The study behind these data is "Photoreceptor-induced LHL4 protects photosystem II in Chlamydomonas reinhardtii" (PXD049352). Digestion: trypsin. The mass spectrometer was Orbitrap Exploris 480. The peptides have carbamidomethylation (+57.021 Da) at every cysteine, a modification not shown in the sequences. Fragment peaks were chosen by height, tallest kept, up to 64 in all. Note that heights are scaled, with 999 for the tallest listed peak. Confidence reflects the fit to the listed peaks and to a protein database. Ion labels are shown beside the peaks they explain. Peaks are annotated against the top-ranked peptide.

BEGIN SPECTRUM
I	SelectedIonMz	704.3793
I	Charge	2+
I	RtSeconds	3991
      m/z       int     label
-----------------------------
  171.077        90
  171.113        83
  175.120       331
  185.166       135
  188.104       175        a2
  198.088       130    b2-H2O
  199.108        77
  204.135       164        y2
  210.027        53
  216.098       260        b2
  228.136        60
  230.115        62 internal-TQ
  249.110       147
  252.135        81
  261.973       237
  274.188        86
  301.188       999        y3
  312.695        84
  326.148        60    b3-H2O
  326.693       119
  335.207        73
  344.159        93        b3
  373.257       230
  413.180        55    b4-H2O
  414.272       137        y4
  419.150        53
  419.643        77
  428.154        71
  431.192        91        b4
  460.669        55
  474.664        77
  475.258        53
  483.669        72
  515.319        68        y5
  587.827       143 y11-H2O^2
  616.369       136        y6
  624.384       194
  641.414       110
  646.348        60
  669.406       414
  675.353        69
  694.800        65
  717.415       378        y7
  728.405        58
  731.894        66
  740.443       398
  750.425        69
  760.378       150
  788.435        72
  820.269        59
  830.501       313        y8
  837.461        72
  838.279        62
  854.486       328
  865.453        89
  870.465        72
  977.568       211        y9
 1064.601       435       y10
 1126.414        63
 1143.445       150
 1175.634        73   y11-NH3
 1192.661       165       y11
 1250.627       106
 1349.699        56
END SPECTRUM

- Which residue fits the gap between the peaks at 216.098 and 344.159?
  Gap: 128.061 | Match: glutamine (Q) | Residue mass: 128.059

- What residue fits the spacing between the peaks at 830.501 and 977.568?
  The peaks are 147.067 apart, matching phenylalanine (F) with residue mass 147.068.

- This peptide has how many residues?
  Number of residues: 13.

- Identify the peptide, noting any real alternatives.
  1) NTQSFLTTTLPGK 0.99

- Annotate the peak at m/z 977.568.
  What appears at m/z 977.568 is y9, namely the last 9 residues (FLTTTLPGK), charge 1+.

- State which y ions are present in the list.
  y2, y3, y4, y5, y6, y7, y8, y9, y10 and y11.

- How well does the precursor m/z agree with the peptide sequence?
  Theory gives m/z 704.3775; the error is then +2.5 ppm.

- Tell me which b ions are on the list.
  b2, b3 and b4.